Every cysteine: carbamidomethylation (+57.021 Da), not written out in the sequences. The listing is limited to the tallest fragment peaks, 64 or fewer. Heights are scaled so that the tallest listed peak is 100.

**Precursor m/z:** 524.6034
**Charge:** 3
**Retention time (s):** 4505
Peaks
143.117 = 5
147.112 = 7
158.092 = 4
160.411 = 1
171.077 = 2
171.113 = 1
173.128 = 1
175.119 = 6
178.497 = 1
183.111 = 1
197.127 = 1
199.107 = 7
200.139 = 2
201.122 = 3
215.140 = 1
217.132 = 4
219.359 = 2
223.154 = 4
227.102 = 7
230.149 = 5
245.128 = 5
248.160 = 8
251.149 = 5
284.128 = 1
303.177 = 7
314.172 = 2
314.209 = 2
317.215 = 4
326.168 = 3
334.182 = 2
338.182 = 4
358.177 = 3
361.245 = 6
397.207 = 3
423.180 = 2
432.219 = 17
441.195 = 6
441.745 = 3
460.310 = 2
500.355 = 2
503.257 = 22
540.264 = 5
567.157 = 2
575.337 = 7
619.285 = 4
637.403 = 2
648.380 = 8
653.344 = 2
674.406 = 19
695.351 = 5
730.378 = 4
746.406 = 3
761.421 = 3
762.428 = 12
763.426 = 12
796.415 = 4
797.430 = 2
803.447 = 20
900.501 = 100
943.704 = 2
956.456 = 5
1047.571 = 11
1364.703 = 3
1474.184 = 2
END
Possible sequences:
- SLHPPYFNLAEGAR (very high)
Modifications: none | Formula: C72H106N20O20 | Backbone bonds with an ion: 9 of 13 | Protein: Laminin subunit alpha-5 (LAMA5, O15230) | Position in protein: 44-57 | Protein's organism: Homo sapiens | Precursor neutral mass: 1570.788 Da
Peaks accounted for: 158.092 y1-NH3, 173.128 a2, 175.119 y1, 183.111 b2-H2O, 201.122 b2, 303.177 y3, 338.182 b3, 432.219 y4, 503.257 y5, 695.351 b6, 730.378 y7, 956.456 b8

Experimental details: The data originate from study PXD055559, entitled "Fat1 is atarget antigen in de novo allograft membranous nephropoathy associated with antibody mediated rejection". Species: Homo sapiens. Sample conditions: material: kidney allograft glomeruli (laser-microdissected, FFPE). Proteins were cut into peptides with trypsin. Acquisition was done on Q Exactive.